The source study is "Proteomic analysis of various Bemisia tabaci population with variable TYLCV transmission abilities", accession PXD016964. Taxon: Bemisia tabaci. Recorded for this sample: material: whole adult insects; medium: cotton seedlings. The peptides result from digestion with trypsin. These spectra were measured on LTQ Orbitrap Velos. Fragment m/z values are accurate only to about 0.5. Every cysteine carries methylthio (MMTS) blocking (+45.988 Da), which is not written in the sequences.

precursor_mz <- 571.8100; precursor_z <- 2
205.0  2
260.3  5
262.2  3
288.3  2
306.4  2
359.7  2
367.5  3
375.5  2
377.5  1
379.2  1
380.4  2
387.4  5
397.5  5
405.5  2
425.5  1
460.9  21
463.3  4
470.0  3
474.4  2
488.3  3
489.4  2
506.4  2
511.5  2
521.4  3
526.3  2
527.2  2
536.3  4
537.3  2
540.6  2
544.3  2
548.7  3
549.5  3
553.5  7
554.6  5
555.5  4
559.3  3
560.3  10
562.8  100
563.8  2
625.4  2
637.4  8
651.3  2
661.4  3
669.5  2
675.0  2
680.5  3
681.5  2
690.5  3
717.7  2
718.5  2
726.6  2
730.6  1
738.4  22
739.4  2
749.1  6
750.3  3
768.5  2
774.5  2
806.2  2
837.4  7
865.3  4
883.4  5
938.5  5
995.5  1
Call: FGTVTYVDLK (very strong, 99%)
Modifications: none; Formula: C54H83N11O16; Calculated monoisotopic mass: 1141.6019 Da; Error: +3.1 ppm; Bonds covered: 6 of 9; From protein: RRM domain-containing protein (BEMITA_LOCUS6906, A0A9P0F1H7); Order taken from the database: F1-G2, V7-D8, L9-K10
Peak labels:
205.0 b_2
260.3 y_2
460.9 y_8-H2O++
474.4 y_4
562.8 parent-H2O++
637.4 y_5
651.3 b_6-H2O
738.4 y_6
739.4 y_6 isotope
837.4 y_7
865.3 b_8-H2O
883.4 b_8
938.5 y_8